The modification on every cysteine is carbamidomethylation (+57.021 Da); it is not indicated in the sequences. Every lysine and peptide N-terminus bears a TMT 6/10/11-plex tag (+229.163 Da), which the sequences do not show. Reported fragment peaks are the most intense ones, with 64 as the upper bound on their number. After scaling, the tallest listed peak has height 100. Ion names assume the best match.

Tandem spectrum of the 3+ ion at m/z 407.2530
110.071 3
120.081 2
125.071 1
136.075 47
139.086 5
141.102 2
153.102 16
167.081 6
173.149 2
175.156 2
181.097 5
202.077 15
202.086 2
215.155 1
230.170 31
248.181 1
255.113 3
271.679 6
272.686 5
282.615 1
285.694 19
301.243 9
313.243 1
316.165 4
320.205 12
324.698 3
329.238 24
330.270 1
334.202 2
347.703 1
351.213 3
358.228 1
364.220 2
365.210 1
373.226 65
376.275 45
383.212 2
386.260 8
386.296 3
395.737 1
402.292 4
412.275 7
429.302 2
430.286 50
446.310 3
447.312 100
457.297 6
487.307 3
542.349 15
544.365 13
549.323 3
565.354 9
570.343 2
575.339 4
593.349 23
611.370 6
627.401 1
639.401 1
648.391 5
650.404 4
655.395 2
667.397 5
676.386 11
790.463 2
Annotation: 376.275 -> y1, 447.312 -> y2, 544.365 -> y3, 272.686 -> y3^2, 627.401 -> y4, 790.463 -> y5, 395.737 -> y5^2, 329.238 -> b1, 430.286 -> b2, 593.349 -> b3, 676.386 -> b4, 429.302 -> y2-H2O, 412.275 -> b2-H2O, 575.339 -> b3-H2O, 301.243 -> a1, 402.292 -> a2, 565.354 -> a3, 648.391 -> a4, 153.102 -> T[Dehydrated]P-CO internal, 181.097 -> T[Dehydrated]P internal, 136.075 -> immonium Y, 230.170 -> intact tag
Best candidate: VTYT[Dehydrated]PAK
Match confidence: strong
Alternatives: n/a
Mods: dehydration on T4
Calculated monoisotopic mass: 1218.7378 Da
Error: -0.5 ppm
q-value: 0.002
Residues whose order the peaks leave open: none

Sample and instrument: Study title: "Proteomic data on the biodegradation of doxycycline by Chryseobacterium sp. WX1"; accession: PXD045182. organism=Chryseobacterium sp. P567. Recorded for this sample: strain: WX1; material: cells; time: 24 h; medium: doxycycline degradation medium. Proteolysis: trypsin. Instrument used: Orbitrap Exploris 480. Fragmentation used: HCD.